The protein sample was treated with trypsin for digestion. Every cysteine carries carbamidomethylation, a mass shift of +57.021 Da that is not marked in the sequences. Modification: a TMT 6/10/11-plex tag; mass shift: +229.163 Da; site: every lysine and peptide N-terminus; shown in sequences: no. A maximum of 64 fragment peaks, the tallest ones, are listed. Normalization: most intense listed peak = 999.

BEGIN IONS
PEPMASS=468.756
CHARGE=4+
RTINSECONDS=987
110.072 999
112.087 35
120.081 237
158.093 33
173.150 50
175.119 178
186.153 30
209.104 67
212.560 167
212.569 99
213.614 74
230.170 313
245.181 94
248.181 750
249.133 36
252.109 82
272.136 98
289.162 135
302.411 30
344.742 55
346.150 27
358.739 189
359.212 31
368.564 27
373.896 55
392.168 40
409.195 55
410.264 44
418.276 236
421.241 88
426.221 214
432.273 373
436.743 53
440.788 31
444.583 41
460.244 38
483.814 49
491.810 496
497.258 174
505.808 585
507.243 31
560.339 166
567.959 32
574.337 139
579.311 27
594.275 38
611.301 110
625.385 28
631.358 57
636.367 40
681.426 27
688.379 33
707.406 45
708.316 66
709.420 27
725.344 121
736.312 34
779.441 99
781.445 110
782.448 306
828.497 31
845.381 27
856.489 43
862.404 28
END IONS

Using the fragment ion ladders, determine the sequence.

The precursor m/z of 468.756 at charge 4+ translates to a neutral mass of 1870.995 Da.

The y ions, taken from the C-terminus, build up from water plus a proton (19.018):
y1 175.119: +156.101 = R
y2 289.162: +114.043 = N
y3 426.221: +137.059 = H
y4 497.258: +71.037 = A
y5 611.301: +114.043 = N
y6 725.344: +114.043 = N
y7 862.404: +137.060 = H
Remainder from the last y ion to MH+: 1009.60 = an open gap

So far the sequence reads [gap 1009.60]HNNAHNR, with masses in place of the unread parts.

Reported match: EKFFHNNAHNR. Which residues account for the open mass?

- (tmt)-EK(tmt)FF: calculated 1009.600, observed 1009.60
Peptide mass: 1870.996 Da (calculated).

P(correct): 99%
Ion assignments: 110.072 (immonium H), 112.087 (immonium R-NH3), 120.081 (immonium F), 158.093 (y1-NH3), 175.119 (y1), 209.104 (internal AH), 213.614 (y3(2+)), 230.170 (intact tag), 249.133 (y4(2+)), 252.109 (internal HN), 272.136 (y2-NH3), 289.162 (y2), 358.739 (b2(2+)), 359.212 (b1), 409.195 (y3-NH3), 421.241 (b6(3+)), 426.221 (y3), 432.273 (b3(2+)), 497.258 (y4), 505.808 (b4(2+)), 574.337 (b5(2+)), 594.275 (y5-NH3), 611.301 (y5), 631.358 (b6(2+)), 688.379 (b7(2+)), 708.316 (y6-NH3), 725.344 (y6), 845.381 (y7-NH3), 862.404 (y7)